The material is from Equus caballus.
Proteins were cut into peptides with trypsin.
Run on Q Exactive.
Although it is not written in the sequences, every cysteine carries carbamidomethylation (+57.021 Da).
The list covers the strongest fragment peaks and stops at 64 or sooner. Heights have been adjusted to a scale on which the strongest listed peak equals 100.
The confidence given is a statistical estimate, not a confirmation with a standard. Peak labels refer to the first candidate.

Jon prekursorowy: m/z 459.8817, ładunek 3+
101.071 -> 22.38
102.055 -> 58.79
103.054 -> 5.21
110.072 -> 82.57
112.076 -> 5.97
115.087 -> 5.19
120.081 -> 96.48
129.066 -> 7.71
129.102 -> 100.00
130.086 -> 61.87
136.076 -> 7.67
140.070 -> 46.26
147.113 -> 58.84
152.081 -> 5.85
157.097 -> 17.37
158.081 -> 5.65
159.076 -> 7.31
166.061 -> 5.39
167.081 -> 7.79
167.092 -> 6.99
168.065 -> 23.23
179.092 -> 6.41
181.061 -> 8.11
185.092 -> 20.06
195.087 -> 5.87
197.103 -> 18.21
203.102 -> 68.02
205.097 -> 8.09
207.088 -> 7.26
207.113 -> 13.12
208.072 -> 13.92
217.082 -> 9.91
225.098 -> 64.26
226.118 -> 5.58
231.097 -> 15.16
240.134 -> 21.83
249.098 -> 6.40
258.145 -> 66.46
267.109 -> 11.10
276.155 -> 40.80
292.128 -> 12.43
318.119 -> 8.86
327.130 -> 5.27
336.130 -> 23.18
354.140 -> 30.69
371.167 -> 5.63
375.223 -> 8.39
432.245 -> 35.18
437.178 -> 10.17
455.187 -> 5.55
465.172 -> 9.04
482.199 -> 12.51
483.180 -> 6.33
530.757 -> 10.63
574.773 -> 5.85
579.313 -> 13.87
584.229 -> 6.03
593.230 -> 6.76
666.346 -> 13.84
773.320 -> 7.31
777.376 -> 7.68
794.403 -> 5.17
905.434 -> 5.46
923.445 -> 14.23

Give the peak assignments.
147.113: y(1) +K
276.155: y(2) +E
375.223: y(3) +V
432.245: y(4) +G
579.313: y(5) +F
666.346: y(6) +S
794.403: y(7) +Q
923.445: y(8) +E
530.757: y(9)²⁺ +H
231.097: b(2) +TE
455.187: b(4) +SH
584.229: b(5) +E
129.102: y(1)-H2O
130.086: y(1)-NH3
258.145: y(2)-H2O
777.376: y(7)-NH3
905.434: y(8)-H2O
437.178: b(4)-H2O
203.102: a(2)
157.097: int. GV
197.103: int. SH-CO
205.097: int. FG
207.088: int. SH-H2O
217.082: int. ES
225.098: int. SH
249.098: int. HE-H2O
267.109: int. HE
292.128: int. SFG
336.130: int. ESH-H2O
354.140: int. ESH
482.199: int. SHEQ
483.180: int. ESHE
101.071: Imm-Q
102.055: Imm-E
110.072: Imm-H
120.081: Imm-F

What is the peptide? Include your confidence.
TESHEQSFGVEK (99%)

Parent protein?
Factor VII-activating protease (HABP2, A0A5F5PJC3), residues 342 to 353.

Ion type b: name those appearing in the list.
b2, b4 and b5.

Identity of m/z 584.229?
The peak at m/z 584.229 is b(5): the first 5 residues (TESHE), charge 1+.